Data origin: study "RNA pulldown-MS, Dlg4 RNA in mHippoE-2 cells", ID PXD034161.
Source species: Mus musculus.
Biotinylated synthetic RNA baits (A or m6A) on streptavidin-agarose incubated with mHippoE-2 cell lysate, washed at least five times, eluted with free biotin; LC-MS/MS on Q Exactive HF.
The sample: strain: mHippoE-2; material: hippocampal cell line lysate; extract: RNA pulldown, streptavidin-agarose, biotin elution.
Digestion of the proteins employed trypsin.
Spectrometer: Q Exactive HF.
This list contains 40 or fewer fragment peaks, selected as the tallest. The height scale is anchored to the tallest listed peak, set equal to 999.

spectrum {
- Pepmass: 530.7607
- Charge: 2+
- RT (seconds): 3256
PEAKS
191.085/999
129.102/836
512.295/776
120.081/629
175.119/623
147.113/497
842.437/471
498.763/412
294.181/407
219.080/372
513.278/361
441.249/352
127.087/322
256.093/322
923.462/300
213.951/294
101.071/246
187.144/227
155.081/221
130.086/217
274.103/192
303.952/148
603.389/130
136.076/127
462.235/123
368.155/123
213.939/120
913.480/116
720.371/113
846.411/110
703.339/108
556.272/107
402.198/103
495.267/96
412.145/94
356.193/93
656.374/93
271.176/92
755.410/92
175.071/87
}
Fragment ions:
y1 +K: 147.113
y2 +F: 294.181
y3 +F: 441.249
y6 +TNV: 755.410
y7 +S: 842.437
y8 +A: 913.480
b2 +M[Oxidation]A: 219.080
y1-H2O: 129.102
y1-NH3: 130.086
b2-CH4SO: 155.081
b6-CH4SO: 556.272
b7-CH4SO: 703.339
a2: 191.085
parent-CH4SO++: 498.763
int(STNV): 402.198
int(TNVF): 462.235
F immonium: 120.081
What it could be: {"M[Oxidation]ASTNVFFK": "99%"}
Modifications: oxidation on M1
Molecular formula: C48H73N11O14S
Calculated monoisotopic mass: 1059.5059 Da
Precursor mass error: +0.9 ppm
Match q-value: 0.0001
Taxon: Mus musculus
Observed mass: 1059.507 Da
Residues the ladder does not order: T4-V6